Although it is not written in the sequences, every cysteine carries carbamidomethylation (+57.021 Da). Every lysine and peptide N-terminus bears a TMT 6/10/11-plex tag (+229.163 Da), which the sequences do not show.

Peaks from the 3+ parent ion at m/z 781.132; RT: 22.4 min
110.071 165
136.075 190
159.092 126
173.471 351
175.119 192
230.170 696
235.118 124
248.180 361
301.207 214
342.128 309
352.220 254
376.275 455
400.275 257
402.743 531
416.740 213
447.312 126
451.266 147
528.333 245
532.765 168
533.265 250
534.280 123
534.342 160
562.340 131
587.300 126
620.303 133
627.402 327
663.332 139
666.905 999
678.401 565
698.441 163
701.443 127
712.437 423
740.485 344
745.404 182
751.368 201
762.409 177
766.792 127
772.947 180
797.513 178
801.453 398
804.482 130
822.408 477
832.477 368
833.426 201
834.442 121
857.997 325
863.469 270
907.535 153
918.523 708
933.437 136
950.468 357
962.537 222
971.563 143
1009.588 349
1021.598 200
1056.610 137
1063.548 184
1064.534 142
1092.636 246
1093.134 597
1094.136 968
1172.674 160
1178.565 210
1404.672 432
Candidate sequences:
1. AVQVLGPDGKPTWSAK [99%]
Elemental formula: C99[13C]12H180N23[15N]3O28
Theoretical neutral mass: 2340.3774 Da
Matched intensity: 38%
Backbone bonds with an ion: 11 of 15
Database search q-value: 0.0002
Protein match: Carboxypeptidase-like protein (CTHT_0035720, G0S708)
Species: Chaetomium thermophilum
Precursor neutral mass: 2340.374 Da
Order not fixed by the main ion series: P7-D8, G9-K10, P11-W13
Fragment matches: 159.092 -> imm(W), 230.170 -> whole tag, 301.207 -> b1, 376.275 -> y1, 400.275 -> b2, 447.312 -> y2, 528.333 -> b3, 534.342 -> y3, 627.402 -> b4, 666.905 -> y8^2+, 712.437 -> b10^2+, 740.485 -> b5, 772.947 -> y10^2+, 797.513 -> b6, 801.453 -> y11^2+, 857.997 -> y12^2+, 907.535 -> y13^2+, 918.523 -> y6, 971.563 -> y14^2+, 1009.588 -> b8

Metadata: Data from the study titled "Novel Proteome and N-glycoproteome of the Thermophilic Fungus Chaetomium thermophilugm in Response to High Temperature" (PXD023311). Source organism: Thermochaetoides thermophila. Experimental condition: strain: CGMCC 3.17990; material: mycelium; medium: CCM medium; time: 3 days growth; temperature: 30, 50 and 55 °C mixed in one TMT set; fraction: 3. Digest: trypsin. Precursors were fragmented using HCD; instrument: Q Exactive Plus.